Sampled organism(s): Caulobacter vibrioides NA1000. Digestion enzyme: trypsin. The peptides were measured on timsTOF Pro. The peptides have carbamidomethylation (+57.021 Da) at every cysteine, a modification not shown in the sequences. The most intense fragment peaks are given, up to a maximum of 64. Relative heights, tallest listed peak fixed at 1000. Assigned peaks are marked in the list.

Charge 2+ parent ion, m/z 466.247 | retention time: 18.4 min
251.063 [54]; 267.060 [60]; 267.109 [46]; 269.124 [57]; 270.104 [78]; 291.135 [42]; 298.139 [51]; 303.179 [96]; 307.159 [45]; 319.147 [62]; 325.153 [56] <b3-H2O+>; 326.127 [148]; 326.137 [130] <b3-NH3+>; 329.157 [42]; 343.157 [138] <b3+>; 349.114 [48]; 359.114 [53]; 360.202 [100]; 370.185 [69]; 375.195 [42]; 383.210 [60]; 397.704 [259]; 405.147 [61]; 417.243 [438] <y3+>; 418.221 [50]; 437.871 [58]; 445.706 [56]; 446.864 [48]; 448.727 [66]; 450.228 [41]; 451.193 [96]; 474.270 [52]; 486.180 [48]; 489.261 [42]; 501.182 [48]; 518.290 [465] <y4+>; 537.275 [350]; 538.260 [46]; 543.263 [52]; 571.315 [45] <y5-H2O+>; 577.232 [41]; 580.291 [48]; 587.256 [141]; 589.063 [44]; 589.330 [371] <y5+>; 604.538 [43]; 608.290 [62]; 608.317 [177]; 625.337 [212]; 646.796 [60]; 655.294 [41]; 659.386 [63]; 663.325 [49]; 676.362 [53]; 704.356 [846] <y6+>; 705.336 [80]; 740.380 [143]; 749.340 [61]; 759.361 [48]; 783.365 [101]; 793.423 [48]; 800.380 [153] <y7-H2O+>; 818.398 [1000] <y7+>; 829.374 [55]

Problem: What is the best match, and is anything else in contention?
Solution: LNDATIER (confidence 99%)

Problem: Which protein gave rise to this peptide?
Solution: Delta-aminolevulinic acid dehydratase (CCNA_01409, A0A0H3C809), residues 146 to 153.

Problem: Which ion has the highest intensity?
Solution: The signal at m/z 818.398 is annotated y7+: the last 7 residues (NDATIER), charge 1+.

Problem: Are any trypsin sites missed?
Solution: The peptide contains none.